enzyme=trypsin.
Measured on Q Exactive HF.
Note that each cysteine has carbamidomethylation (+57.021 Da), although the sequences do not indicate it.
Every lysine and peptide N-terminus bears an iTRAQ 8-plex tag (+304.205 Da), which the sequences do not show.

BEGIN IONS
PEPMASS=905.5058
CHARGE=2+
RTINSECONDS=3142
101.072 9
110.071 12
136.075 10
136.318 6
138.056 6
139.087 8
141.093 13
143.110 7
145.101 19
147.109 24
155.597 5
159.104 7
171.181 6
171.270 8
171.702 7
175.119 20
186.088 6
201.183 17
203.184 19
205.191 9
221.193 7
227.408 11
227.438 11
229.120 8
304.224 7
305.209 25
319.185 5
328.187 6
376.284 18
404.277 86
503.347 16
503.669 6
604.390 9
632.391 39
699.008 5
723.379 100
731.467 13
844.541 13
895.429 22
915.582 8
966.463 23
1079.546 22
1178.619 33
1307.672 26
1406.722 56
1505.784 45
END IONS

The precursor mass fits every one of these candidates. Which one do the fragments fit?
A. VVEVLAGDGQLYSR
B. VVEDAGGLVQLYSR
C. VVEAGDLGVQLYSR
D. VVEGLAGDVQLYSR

Choice A (VVEVLAGDGQLYSR). Number of matched b and y ions: 14 for A, 7 for B, 7 for C and 7 for D.

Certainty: very high
Annotated peaks:
- 101.072: immonium Q
- 136.075: immonium Y
- 175.119: y1
- 186.088: internal-GQ
- 229.120: internal-VE
- 328.187: internal-VEV
- 376.284: a1
- 404.277: b1
- 503.347: b2
- 604.390: a3
- 632.391: b3
- 723.379: y6
- 731.467: b4
- 844.541: b5
- 895.429: y8
- 915.582: b6
- 966.463: y9
- 1079.546: y10
- 1178.619: y11
- 1307.672: y12
- 1406.722: y13